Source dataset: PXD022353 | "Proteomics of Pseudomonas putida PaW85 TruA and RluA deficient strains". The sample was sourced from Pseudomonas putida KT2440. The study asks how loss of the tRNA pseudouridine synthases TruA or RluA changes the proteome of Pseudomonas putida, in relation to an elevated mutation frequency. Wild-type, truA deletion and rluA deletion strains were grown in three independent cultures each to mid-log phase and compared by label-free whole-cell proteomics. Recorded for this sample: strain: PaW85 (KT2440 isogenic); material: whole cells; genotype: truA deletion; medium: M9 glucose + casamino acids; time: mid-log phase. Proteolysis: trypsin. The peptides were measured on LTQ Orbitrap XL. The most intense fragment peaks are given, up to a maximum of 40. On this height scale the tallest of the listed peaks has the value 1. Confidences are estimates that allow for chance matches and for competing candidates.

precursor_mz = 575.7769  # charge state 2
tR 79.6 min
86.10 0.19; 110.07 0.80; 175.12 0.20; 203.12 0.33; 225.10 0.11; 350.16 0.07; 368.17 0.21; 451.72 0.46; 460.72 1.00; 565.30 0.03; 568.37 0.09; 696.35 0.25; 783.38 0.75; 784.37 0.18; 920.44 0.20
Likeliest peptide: MVHSMTAFAR
Assignment confidence: 99%
Modified residues: none; Molecular formula: C49H79N15O13S2; Calculated monoisotopic mass: 1149.5423 Da; Error: -2.7 ppm; Share of listed intensity explained: 91%; Bonds covered: 5 of 9; Source protein: YicC family protein (PP_5295, Q88C88); Location: 30-39; Species: Pseudomonas putida; Order taken from the database: M1-V2, T6-A9
Peak assignments: 110.07 immonium H | 175.12 y1 | 203.12 a2 | 225.10 int. HS | 350.16 b3-H2O | 368.17 b3 | 451.72 y8-H2O++ | 460.72 y8++ | 565.30 y5 | 696.35 y6 | 783.38 y7 | 920.44 y8